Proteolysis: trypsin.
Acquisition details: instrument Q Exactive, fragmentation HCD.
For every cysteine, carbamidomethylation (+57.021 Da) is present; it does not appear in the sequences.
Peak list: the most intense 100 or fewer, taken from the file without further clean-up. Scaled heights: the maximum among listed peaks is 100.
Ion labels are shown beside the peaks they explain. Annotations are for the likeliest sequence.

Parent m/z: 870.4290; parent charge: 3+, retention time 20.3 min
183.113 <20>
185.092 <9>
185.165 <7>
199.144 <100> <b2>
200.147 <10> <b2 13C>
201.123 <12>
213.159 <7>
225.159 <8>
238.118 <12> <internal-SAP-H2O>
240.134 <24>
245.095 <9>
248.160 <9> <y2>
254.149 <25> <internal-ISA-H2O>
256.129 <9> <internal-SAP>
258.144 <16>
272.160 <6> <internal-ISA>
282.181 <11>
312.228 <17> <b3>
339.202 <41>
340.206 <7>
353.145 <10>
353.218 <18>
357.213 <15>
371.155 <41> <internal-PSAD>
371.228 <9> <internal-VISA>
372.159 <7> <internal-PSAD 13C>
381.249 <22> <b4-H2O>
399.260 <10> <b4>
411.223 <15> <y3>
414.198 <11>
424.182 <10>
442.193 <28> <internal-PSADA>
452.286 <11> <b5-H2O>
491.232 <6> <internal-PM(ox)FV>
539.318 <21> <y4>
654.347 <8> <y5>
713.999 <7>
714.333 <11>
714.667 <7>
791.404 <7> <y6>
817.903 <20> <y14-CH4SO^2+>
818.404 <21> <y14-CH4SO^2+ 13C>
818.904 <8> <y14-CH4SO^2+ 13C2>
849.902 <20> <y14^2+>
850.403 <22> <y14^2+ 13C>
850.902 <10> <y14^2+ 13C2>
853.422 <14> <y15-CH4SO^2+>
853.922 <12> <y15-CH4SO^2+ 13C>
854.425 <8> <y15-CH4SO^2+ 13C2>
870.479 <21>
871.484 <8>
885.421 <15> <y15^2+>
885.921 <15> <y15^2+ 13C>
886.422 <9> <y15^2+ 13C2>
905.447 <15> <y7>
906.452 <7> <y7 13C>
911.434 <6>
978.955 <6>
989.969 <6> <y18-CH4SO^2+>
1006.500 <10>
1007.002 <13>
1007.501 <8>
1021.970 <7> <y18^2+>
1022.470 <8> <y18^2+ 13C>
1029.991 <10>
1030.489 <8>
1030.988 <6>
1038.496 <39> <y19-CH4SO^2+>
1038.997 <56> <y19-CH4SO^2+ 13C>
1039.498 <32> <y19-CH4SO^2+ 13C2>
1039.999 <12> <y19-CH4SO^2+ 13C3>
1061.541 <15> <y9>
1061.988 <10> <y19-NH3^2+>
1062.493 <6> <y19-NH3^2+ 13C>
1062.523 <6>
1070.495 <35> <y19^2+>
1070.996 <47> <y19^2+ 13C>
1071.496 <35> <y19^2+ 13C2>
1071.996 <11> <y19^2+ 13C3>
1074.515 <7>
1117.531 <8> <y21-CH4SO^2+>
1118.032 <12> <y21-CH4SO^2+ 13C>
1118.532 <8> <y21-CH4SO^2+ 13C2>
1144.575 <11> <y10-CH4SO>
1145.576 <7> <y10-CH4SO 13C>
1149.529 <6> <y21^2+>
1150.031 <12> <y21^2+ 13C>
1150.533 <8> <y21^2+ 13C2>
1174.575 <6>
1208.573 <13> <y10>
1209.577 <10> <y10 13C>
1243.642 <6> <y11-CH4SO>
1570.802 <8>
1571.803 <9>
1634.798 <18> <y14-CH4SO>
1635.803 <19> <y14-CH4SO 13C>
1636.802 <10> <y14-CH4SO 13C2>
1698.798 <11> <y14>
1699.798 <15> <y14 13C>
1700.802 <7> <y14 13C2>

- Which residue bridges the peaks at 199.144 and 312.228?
  With a residue mass of 113.084, leucine or isoleucine (L/I) matches the gap of 113.084.

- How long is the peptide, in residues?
  Residues: 24.

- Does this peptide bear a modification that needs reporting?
  Yes, report oxidation on M12 and oxidation on M15.

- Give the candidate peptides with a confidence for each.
  #1 VVISAPSADAPM(ox)FVM(ox)GVNHDKYTK, 99%

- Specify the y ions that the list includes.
  y2, y3, y4, y5, y6, y7, y9, y10, y14, y15, y18, y19 and y21.